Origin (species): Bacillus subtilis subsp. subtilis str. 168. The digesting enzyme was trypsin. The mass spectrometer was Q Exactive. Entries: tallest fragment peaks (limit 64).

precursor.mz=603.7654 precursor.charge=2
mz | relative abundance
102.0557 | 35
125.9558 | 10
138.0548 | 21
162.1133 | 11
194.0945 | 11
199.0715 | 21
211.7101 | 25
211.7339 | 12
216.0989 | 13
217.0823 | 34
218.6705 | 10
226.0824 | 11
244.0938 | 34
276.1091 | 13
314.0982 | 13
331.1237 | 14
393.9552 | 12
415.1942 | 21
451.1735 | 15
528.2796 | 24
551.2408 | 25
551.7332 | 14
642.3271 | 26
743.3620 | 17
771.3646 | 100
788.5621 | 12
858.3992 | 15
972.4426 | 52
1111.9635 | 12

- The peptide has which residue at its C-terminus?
  S, serine.

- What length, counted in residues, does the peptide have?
  Number of residues: 11.

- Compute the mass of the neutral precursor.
  Subtract 1.00728 from the m/z and multiply the result by 2: 1205.516 Da.

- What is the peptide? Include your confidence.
  REEIGGESNES
P(correct): 0.99

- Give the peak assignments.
  415.1942 -> b_3 | 528.2796 -> b_4 | 642.3271 -> b_6 | 771.3646 -> b_7 | 858.3992 -> b_8 | 972.4426 -> b_9 | 551.2408 -> b_10^2 | 217.0823 -> y_2-H2O | 331.1237 -> y_3-H2O | 216.0989 -> internal NE-CO | 226.0824 -> internal NE-H2O | 244.0938 -> internal NE | 102.0557 -> E immonium

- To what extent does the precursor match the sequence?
  Theory gives m/z 603.7653; the error is then +0.2 ppm.

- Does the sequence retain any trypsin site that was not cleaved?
  Number missed: 1, directly after R1.

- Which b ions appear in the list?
  b3, b4, b6, b7, b8, b9 and b10.

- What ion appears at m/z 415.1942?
  The peak at m/z 415.1942 is b_3: the first 3 residues (REE), charge 1+.